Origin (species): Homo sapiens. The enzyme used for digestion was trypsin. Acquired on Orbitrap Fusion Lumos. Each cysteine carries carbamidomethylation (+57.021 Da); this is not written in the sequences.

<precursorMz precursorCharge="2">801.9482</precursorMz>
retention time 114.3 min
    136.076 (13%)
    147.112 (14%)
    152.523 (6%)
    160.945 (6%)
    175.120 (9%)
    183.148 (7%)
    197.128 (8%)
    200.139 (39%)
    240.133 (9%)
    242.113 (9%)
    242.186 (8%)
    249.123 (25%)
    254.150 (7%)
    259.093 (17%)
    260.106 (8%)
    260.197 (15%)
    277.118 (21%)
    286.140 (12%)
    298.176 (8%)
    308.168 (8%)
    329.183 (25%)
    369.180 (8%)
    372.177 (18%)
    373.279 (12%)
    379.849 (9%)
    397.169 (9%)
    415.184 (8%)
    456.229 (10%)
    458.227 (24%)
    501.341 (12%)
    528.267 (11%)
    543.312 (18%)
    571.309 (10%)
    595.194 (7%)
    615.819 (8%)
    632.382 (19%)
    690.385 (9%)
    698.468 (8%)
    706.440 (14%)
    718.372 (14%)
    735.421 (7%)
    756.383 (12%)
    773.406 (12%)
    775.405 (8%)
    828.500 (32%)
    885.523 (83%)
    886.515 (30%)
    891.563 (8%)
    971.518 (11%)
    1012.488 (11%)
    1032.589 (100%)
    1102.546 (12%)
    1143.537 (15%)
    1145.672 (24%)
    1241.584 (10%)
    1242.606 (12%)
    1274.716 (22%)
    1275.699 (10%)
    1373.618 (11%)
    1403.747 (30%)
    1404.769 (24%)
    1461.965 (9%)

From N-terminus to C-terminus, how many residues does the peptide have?
The peptide has 14 residues.

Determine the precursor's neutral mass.
With 1.00728 as the proton mass, (m/z − 1.00728) × 2 = 1601.882 Da.

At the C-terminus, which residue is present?
Lysine (K).

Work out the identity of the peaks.
147.112 is y1 +K; 260.197 is y2 +L; 373.279 is y3 +I; 501.341 is y4 +Q; 632.382 is y5 +M; 828.500 is y7 +PV; 885.523 is y8 +G; 1032.589 is y9 +F; 1145.672 is y10 +I; 1274.716 is y11 +E; 1403.747 is y12 +E; 200.139 is b2 +AK; 329.183 is b3 +E; 458.227 is b4 +E; 571.309 is b5 +I; 718.372 is b6 +F; 775.405 is b7 +G; 971.518 is b9 +PV; 1102.546 is b10 +M; 615.819 is b11²⁺ +Q; 242.186 is y2-H2O; 543.312 is a5; 690.385 is a6; 197.128 is internal-PV; 254.150 is internal-GPV; 259.093 is internal-EE; 260.106 is internal-MQ; 372.177 is internal-EEI; 456.229 is internal-PVMQ

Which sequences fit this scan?
AKEEIFGPVMQILK [0.99]

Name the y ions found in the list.
y1, y2, y3, y4, y5, y7, y8, y9, y10, y11 and y12.